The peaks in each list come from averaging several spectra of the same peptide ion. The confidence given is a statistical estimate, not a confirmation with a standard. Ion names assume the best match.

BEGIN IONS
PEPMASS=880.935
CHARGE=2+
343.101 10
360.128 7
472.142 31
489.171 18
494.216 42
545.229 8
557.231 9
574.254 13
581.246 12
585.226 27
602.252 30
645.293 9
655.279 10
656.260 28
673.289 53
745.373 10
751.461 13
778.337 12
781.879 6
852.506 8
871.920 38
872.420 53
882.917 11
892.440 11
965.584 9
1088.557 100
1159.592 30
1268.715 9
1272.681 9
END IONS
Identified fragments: y6 (745.373), y7 (892.440), y9 (1088.557), y10 (1159.592), y11 (1272.681), b3 (360.128), b4 (489.171), b5 (602.252), b6 (673.289), b3-NH3 (343.101), b4-NH3 (472.142), b5-NH3 (585.226), b6-H2O (655.279), b6-NH3 (656.260), a5 (574.254), a6 (645.293), prec-H2O++ (871.920), prec-H2O++ 13C (872.420)
Candidate: QAC[Carbamidomethyl]ELAPVFNELVDR (confidence 90%)
Modifications: carbamidomethylation on C3
Calculated mass: 1759.8563 Da
Matched intensity: 78%
Order not shown by the fragments: Q1-C3, P7-V8, N10-R15

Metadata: The origin of the sample is Zea mays. The technique used to fragment the peptides was CID.